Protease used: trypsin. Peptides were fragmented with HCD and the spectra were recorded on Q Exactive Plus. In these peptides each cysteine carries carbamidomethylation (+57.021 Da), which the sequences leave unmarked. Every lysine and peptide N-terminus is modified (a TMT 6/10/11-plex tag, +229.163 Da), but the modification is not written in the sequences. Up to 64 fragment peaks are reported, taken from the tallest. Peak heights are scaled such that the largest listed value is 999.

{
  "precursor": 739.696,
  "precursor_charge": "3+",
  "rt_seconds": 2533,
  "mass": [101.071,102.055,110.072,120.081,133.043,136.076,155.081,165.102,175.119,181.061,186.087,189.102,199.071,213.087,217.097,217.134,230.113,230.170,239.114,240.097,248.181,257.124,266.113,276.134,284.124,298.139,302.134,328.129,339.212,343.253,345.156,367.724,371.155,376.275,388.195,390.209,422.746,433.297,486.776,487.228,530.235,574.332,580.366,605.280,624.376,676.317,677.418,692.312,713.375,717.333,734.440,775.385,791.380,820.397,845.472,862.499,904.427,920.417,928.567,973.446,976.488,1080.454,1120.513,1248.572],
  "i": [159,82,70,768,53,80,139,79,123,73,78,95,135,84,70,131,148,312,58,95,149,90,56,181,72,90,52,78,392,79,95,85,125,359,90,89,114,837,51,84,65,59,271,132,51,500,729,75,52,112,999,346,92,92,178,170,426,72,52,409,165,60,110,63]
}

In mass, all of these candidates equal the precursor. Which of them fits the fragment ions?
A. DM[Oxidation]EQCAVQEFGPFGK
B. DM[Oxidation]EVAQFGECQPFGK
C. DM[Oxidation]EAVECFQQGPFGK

Choose C, DM[Oxidation]EAVECFQQGPFGK. Looking at matched b and y ions, we get 7 for A, 6 for B and 12 for C.

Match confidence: firm, 99%
Ion assignments: 101.071 = immonium Q; 102.055 = immonium E; 120.081 = immonium F; 133.043 = immonium C(cam); 155.081 = int. GP; 186.087 = int. QG; 230.170 = tag ion; 257.124 = int. QQ; 276.134 = int. FQ; 339.212 = y4^2+; 367.724 = y5^2+; 376.275 = y1; 433.297 = y2; 580.366 = y3; 677.418 = y4; 692.312 = b4; 734.440 = y5; 791.380 = b5; 845.472 = y6-NH3; 862.499 = y6; 920.417 = b6; 1080.454 = b7